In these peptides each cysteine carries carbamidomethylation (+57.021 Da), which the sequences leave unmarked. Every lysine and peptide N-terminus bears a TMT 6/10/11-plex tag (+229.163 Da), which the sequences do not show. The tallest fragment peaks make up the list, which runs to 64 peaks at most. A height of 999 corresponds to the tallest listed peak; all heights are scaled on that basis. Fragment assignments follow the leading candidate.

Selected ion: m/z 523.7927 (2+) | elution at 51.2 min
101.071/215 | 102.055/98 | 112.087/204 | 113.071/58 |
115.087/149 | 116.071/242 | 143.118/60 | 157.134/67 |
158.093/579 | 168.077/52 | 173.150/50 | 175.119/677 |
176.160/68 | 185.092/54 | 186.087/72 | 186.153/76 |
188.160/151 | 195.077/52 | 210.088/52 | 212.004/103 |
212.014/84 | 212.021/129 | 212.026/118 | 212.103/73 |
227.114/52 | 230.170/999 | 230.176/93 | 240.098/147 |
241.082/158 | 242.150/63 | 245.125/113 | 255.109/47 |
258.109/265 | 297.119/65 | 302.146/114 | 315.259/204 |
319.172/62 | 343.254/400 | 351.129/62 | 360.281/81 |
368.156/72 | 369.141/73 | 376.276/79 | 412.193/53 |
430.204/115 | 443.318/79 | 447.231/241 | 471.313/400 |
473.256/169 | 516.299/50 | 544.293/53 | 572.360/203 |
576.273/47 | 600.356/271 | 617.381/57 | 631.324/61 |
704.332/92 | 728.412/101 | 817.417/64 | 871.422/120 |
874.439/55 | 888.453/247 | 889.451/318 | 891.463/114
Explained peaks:
  101.071 immonium Q
  102.055 immonium E
  112.087 immonium R-NH3
  158.093 y1-NH3
  175.119 y1
  230.170 tag ion
  245.125 y2-NH3
  302.146 y3-NH3
  315.259 a1
  319.172 y3
  343.254 b1
  430.204 y4-NH3
  443.318 a2
  447.231 y4
  471.313 b2
  572.360 a3
  576.273 y5
  600.356 b3
  704.332 y6
  728.412 b4
Putative IDs:
1. LQEQGSR (0.99)
Modifications: only the fixed ones
Explained intensity: 55%
Bond coverage: 5 of 6
Protein: Chromatin-remodeling complex ATPase chain Iswi (Iswi, Q24368)
Protein's organism: Drosophila melanogaster

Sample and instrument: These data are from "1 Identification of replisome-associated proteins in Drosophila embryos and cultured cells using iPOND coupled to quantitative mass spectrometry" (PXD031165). organism=Drosophila melanogaster. Digestion protease: trypsin. The technique used to fragment the peptides was HCD.